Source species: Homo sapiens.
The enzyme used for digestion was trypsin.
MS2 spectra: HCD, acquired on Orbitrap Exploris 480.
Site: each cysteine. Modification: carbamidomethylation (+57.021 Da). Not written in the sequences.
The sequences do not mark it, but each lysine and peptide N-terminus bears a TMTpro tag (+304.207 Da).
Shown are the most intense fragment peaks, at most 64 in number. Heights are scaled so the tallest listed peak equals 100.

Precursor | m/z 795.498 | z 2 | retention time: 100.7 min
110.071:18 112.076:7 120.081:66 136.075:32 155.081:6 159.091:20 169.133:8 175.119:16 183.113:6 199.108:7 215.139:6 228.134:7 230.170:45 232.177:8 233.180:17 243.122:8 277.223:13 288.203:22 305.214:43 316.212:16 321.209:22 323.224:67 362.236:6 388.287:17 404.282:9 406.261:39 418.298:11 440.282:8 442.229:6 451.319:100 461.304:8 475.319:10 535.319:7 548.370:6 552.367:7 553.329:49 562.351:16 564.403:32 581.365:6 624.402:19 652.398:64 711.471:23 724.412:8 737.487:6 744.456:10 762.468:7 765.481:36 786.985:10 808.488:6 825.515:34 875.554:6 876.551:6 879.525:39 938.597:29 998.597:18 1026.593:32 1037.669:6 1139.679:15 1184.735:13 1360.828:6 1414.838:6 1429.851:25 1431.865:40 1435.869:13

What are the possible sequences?
TFVLNFIK (near certain)

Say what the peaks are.
120.081 -> imm F, 228.134 -> int(LN), 305.214 -> tag ion, 406.261 -> b1, 451.319 -> y1, 535.319 -> b2-H2O, 553.329 -> b2, 564.403 -> y2, 624.402 -> a3, 652.398 -> b3, 711.471 -> y3, 737.487 -> a4, 765.481 -> b4, 786.985 -> prec-NH3^2, 808.488 -> y4-NH3, 825.515 -> y4, 879.525 -> b5, 938.597 -> y5, 998.597 -> a6, 1026.593 -> b6, 1037.669 -> y6, 1139.679 -> b7, 1184.735 -> y7